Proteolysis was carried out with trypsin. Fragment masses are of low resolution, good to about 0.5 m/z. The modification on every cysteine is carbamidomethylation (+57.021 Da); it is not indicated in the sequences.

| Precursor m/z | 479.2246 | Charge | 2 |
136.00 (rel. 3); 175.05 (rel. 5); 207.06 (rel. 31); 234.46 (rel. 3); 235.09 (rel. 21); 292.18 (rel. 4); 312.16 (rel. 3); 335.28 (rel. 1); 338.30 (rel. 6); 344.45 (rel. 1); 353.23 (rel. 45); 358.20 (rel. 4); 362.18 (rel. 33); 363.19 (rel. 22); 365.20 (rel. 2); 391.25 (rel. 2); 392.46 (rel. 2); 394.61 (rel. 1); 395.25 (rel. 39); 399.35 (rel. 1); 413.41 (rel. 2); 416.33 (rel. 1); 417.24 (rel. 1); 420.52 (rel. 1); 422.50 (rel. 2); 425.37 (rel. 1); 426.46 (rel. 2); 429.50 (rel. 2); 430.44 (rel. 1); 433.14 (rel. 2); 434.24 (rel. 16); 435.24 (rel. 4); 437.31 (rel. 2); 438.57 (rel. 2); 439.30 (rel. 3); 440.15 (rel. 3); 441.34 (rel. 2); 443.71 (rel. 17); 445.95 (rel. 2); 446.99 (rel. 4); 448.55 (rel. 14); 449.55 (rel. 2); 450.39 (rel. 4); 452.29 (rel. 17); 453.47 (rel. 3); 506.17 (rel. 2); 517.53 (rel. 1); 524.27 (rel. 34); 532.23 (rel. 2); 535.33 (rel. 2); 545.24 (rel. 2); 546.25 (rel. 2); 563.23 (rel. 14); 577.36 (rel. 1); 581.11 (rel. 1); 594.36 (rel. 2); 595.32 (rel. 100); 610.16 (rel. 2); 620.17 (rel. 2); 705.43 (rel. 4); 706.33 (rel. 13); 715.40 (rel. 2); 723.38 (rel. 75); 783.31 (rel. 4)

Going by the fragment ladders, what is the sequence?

Neutral precursor mass: 956.435 Da, from m/z 479.2246 at charge 2+.

y series, read from the C-terminus, beginning at water plus a proton (19.018):
y1 175.05: +156.03 = R
y2 338.30: +163.25 = Y
y3 395.25: +56.95 = G
y4 524.27: +129.02 = E
y5 595.32: +71.05 = A
y6 723.38: +128.06 = K/Q
Gap between the last y ion and the whole peptide (MH+): 234.06 = a gap that could be A + Y, or F + S, or H + P, or M(+15.99) + S

b series, reading in from the N-terminus, initial value a proton (1.007):
b2 235.09: +234.08 = a gap that could be A + Y, or F + S, or H + P, or M(+15.99) + S
b3 363.19: +128.10 = K/Q
b4 434.24: +71.05 = A
b5 563.23: +128.99 = E
b6 620.17: +56.94 = G
b7 783.31: +163.14 = Y
Subtract the last b ion from the whole peptide (MH+, less water): 156.12 = R

The steps fix <gap 234.08>(K/Q)AEGYR, where a mass stands for residues that they leave open.

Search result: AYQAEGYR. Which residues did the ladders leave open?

Gap 234.08 -> AY (234.100)
Calculated mass 956.435 Da; observed 956.435 Da.

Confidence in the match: secure
Ions assigned:
y1: 175.05
y2: 338.30
y3: 395.25
y4: 524.27
y5: 595.32
y6: 723.38
y6(2+): 362.18
y7(2+): 443.71
b2: 235.09
b3: 363.19
b4: 434.24
b5: 563.23
b6: 620.17
b7: 783.31
y6-H2O: 705.43
y6-NH3: 706.33
y6-H2O(2+): 353.23
b5-H2O: 545.24
a2: 207.06
a5: 535.33
imm. Y: 136.00
b4 M+1: 435.24